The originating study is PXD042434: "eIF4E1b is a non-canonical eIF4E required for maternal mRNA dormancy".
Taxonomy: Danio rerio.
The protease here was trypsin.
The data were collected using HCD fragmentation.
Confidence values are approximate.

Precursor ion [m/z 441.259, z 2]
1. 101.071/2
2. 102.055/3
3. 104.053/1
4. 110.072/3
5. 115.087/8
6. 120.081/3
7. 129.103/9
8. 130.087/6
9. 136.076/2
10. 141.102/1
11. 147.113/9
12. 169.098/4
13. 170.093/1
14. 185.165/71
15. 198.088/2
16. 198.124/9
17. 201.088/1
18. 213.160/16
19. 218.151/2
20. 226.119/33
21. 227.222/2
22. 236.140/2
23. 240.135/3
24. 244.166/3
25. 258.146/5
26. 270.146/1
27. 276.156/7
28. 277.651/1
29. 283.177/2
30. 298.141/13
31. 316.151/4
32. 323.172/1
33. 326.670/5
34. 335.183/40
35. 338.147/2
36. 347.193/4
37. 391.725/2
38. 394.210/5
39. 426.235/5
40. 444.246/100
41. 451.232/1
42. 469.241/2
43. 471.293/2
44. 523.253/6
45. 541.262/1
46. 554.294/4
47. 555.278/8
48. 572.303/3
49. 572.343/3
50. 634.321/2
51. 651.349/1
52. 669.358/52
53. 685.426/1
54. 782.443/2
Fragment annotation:
imm. Q: 101.071
imm. E: 102.055
y1-H2O: 129.103
y1-NH3: 130.087
PA-CO internal: 141.102
y1: 147.113
PA internal: 169.098
a2: 185.165
PQ-CO internal: 198.124
AE internal: 201.088
b2: 213.160
PQ internal: 226.119
y2-H2O: 258.146
y2: 276.156
y5-H2O²⁺: 277.651
PAE internal: 298.141
PQP internal: 323.172
y6-NH3²⁺: 326.670
y6²⁺: 335.183
y3: 347.193
y7²⁺: 391.725
PQPA internal: 394.210
y4-H2O: 426.235
y4: 444.246
PQPAE internal: 523.253
y5-H2O: 554.294
y5-NH3: 555.278
y5: 572.303
y6-H2O: 651.349
y6: 669.358
y7: 782.443
Leading candidate: VLPQPAEK
Est. probability: 99%
PTMs: none
Calculated monoisotopic mass: 880.5018 Da
Share of listed intensity explained: 89%
Cleavages seen: 7 of 7
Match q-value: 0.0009
Protein: Eukaryotic translation initiation factor 4 gamma 3 isoform X1 (eif4g3b, A0AC58IL91)
Position in protein: 764-771
Organism: Danio rerio
Stretches of unproven order: none